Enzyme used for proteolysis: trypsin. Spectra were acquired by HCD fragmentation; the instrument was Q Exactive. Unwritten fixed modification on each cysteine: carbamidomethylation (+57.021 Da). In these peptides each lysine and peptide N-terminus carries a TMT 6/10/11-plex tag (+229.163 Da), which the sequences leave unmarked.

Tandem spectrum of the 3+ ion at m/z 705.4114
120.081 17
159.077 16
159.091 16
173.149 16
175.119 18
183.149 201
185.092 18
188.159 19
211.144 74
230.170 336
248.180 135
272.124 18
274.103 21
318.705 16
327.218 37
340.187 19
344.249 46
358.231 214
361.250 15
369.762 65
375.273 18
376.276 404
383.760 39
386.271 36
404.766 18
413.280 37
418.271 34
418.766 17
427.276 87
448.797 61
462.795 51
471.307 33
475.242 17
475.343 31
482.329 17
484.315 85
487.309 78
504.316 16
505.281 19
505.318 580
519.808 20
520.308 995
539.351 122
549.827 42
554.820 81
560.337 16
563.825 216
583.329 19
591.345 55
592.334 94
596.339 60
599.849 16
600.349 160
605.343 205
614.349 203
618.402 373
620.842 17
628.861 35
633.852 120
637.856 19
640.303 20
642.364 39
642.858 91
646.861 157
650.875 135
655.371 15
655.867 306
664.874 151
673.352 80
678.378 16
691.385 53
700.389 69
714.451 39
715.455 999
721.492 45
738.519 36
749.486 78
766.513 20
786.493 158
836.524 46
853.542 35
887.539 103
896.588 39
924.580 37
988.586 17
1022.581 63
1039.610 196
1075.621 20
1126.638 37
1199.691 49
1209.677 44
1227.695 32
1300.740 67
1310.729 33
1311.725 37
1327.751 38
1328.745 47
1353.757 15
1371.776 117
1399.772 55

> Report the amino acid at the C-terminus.
K (lysine).

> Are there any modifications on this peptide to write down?
No, none.

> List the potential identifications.
  RLGPISADSTTAPLEK (99%)

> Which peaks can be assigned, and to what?
y1: 376.276
y2: 505.318
y3: 618.402
y4: 715.455
y4²⁺: 358.231
y5: 786.493
y6: 887.539
y7: 988.586
y8: 1075.621
b1: 386.271
b4²⁺: 327.218
b5: 766.513
b5²⁺: 383.760
b6: 853.542
b6²⁺: 427.276
b7: 924.580
b7²⁺: 462.795
b8: 1039.610
b8²⁺: 520.308
b9: 1126.638
b9²⁺: 563.825
b10: 1227.695
b10²⁺: 614.349
b11: 1328.745
b11²⁺: 664.874
b12: 1399.772
b12²⁺: 700.389
y2-H2O: 487.309
b2-NH3: 482.329
b3-NH3: 539.351
b4-NH3²⁺: 318.705
b5-NH3: 749.486
b6-NH3: 836.524
b6-H2O²⁺: 418.271
b6-NH3²⁺: 418.766
b8-NH3: 1022.581
b9-H2O²⁺: 554.820
b10-H2O: 1209.677
b10-H2O²⁺: 605.343
b11-H2O: 1310.729
b11-H2O²⁺: 655.867
b12-H2O²⁺: 691.385
a5: 738.519
a7: 896.588
a10: 1199.691
a11: 1300.740
a12: 1371.776
SA internal: 159.077
PI-CO internal: 183.149
PI internal: 211.144
SAD internal: 274.103
PLE internal: 340.187
cleaved tag: 230.170
b11-H2O iso1: 1311.725

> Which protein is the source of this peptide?
Tenascin-X (TNXB, P22105), residues 3431 to 3446.

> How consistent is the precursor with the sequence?
The mass error is -1.2 ppm, as the calculated m/z is 705.4122.

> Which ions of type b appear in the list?
b1, b4, b5, b6, b7, b8, b9, b10, b11 and b12.